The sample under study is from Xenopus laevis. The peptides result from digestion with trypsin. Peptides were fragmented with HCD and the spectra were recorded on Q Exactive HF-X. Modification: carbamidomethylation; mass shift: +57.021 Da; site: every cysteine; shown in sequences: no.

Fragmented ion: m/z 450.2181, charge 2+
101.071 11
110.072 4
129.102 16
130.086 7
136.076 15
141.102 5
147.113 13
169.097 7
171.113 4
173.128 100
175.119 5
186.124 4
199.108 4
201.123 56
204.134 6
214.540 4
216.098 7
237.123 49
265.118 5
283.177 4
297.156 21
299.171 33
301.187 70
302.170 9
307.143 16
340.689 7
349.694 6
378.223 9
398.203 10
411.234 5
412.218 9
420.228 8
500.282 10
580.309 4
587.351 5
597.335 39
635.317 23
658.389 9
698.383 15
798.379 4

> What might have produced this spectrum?
- TYSQLCK, 0.99

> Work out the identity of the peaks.
147.113 = y1; 307.143 = y2; 420.228 = y3; 635.317 = y5; 798.379 = y6; 265.118 = b2; 129.102 = y1-H2O; 130.086 = y1-NH3; 237.123 = a2; 101.071 = imm(Q); 136.076 = imm(Y)
Probably co-isolated: SLTPAQPGK, 2+, precursor 449.75. Ions: 201.123 = b2; 204.134 = y2; 301.187 = y3; 302.170 = b3; 500.282 = y5; 597.335 = y6; 698.383 = y7